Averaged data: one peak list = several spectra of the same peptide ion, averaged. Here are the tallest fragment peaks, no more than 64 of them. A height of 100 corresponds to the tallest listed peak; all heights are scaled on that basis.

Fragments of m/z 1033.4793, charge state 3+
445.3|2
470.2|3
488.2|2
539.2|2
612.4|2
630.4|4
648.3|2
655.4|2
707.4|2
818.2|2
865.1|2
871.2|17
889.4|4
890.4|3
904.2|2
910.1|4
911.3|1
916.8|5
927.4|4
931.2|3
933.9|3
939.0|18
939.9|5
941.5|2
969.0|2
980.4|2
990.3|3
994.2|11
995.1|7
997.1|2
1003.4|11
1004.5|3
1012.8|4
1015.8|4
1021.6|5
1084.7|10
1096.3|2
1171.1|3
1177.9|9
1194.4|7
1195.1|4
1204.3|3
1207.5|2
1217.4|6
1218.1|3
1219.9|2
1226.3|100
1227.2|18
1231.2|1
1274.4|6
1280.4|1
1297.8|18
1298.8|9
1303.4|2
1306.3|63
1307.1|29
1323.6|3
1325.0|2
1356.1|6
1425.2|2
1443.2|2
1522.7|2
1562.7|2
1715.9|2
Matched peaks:
mz,ion
655.4,y(5)
889.4,y(7) +SM(ox)
1522.7,y(12)
939.0,y(16)^2
1003.4,y(17)^2 +Q
1084.7,y(18)^2 +Y
1177.9,y(19)^2 +W
1226.3,y(20)^2 +P
1306.3,y(21)^2 +C(cam)
871.2,y(21)^3
488.2,b(5)
648.3,b(6) +C(cam)
931.2,b(8) +PW
910.1,b(16)^2
994.2,y(17)-H2O^2
470.2,b(5)-H2O
630.4,b(6)-H2O
Likeliest peptide: VDSSVC(cam)PWYQGPSLLEYLDSM(ox)THLER (0.99)
PTMs: carbamidomethylation on C6 and oxidation on M21 | Explained intensity: 56% | Protein: Eukaryotic peptide chain release factor GTP-binding subunit (sup35, O74718) | Residues whose order the peaks leave open: V1-V5, G11-L14, L15-E16, Y17-D19, S20-M21, T22-R26

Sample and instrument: Sample from Schizosaccharomyces pombe. Fragment ions were generated by CID. Fragment tolerance: 0.5 m/z.